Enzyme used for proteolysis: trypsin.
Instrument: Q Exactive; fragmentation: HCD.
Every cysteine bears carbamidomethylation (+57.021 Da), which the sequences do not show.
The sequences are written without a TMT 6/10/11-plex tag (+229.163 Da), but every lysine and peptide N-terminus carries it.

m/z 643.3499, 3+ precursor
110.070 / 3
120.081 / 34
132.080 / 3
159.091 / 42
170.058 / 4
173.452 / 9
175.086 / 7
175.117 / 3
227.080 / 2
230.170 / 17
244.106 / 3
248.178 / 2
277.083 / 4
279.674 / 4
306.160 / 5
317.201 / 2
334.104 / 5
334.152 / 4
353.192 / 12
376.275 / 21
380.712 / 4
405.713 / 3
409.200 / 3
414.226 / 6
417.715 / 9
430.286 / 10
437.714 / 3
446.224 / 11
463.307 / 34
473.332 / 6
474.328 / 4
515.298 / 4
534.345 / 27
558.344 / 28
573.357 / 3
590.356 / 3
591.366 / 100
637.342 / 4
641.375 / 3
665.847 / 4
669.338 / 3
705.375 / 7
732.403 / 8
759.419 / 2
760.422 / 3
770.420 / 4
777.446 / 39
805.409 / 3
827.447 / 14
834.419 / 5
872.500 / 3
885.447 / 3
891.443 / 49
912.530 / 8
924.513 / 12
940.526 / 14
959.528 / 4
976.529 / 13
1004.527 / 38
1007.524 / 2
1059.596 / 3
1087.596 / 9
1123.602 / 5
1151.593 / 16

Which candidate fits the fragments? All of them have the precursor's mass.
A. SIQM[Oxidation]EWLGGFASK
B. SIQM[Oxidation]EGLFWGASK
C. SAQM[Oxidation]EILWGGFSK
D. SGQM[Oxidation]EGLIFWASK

B, SIQM[Oxidation]EGLFWGASK.

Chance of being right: 99%
Ion assignments:
y1: 376.275
y2: 463.307
y3: 534.345
y4: 591.366
y5: 777.446
y6: 924.513
b1: 317.201
b2: 430.286
b3: 558.344
b4: 705.375
b5: 834.419
b6: 891.443
b7: 1004.527
b8: 1151.593
y4-H2O: 573.357
y5-NH3: 760.422
y5-NH3++: 380.712
b5-CH4SO: 770.420
b6-CH4SO: 827.447
b7-CH4SO: 940.526
b8-CH4SO: 1087.596
a7: 976.529
a8: 1123.602
precursor-H2O+++: 637.342
internal WG: 244.106
internal M[Oxidation]E: 277.083
internal FW-CO: 306.160
internal M[Oxidation]EG: 334.104
internal FW: 334.152
immonium F: 120.081
immonium W: 159.091
whole tag: 230.170